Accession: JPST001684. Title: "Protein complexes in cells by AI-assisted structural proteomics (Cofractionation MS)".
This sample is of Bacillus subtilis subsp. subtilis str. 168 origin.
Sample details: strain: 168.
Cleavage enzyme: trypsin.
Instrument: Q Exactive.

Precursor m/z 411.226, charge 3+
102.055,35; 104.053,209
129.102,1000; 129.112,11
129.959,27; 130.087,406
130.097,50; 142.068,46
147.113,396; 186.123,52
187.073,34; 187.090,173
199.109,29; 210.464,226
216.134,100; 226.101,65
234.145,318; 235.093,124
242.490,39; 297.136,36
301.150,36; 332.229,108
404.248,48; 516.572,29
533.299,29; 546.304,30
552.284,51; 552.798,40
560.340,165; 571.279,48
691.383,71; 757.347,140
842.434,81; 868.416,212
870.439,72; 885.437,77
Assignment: KGDRLEEGISK (firm, 99%)
Modified residues: none
Formula: C51H90N16O19
Calculated mass: 1230.6568 Da
Explained intensity: 60%
Organism: Bacillus subtilis
Measured neutral mass: 1230.656 Da
Annotation: [(102.055, "imm E"), (129.102, "y1-H2O"), (129.112, "imm R"), (130.087, "y1-NH3"), (147.113, "y1"), (186.123, "b2"), (216.134, "y2-H2O"), (234.145, "y2"), (301.150, "b3"), (404.248, "y4"), (533.299, "y5"), (552.284, "y10++"), (868.416, "b8-NH3"), (885.437, "b8")]